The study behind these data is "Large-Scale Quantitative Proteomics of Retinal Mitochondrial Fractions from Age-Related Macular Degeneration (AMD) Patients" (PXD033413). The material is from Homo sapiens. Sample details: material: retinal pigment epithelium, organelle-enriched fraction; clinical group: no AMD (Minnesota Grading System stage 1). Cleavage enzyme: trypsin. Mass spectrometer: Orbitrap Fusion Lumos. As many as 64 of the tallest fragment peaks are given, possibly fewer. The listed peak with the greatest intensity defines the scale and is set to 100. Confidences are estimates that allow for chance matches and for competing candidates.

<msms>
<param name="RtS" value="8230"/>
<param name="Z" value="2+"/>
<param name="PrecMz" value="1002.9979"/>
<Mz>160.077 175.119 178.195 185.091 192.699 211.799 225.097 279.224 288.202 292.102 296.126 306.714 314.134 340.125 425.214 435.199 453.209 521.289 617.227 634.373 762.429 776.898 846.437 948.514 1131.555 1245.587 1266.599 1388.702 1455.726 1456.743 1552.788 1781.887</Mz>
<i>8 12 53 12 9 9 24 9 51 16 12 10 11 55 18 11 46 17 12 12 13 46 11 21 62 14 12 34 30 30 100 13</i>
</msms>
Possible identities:
#1 HSDLPPLNPTSWWADLR, very strong, 99%
Modified residues: none | Intensity explained: 59% | Backbone bonds with an ion: 8 of 16 | Protein match: Protein spinster homolog 1 (SPNS1, Q9H2V7) | Taxon: Homo sapiens | Neutral mass: 2003.981 Da | Residues whose order the peaks leave open: H1-S2, P6-L7, P9-D15
Assignments: 175.119: y1, 225.097: b2, 288.202: y2, 340.125: b3, 425.214: a4, 435.199: b4-18, 453.209: b4, 776.898: y13^2, 1131.555: y9, 1245.587: y10, 1455.726: y12, 1552.788: y13
Likely also present: DPTGMDPDDIWQLSSSLK (2+), giving 314.134: b3, 521.289: y5, 617.227: b6, 634.373: y6, 762.429: y7, 948.514: y8, 1388.702: y12